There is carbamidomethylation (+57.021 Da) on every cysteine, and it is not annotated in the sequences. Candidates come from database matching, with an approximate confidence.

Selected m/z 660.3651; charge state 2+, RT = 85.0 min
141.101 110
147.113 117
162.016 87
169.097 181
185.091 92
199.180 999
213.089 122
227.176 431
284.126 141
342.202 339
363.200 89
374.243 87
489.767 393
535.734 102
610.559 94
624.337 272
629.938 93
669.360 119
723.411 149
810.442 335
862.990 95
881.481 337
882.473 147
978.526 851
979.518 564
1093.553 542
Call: LLDPASVSNLYK
Match confidence: very strong, 99%
Modifications: none | Precursor error: +1.8 ppm | Share of listed intensity explained: 79% | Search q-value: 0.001 | Protein match: Proteasome subunit alpha type (RvY_18356-1, A0A1D1WB46) | Location: 60-71 | Protein's organism: Ramazzottius varieornatus | Residues the ladder does not order: S8-Y11
Assigned peaks: internal PA-CO (141.101), y1 (147.113), internal PA (169.097), internal DP-CO (185.091), a2 (199.180), internal DP (213.089), b2 (227.176), internal DPA (284.126), b3 (342.202), y9++ (489.767), y5 (624.337), y6 (723.411), y7 (810.442), y8 (881.481), y9 (978.526), y10 (1093.553)

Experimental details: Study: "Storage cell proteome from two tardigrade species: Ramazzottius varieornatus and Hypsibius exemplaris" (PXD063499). The study covers Ramazzottius varieornatus and Hypsibius exemplaris. Conditions of this sample: material: storage cells; treatment: starved 48 h. Proteins were cut into peptides with trypsin. MS instrument: Orbitrap Exploris 480 | fragmentation: HCD.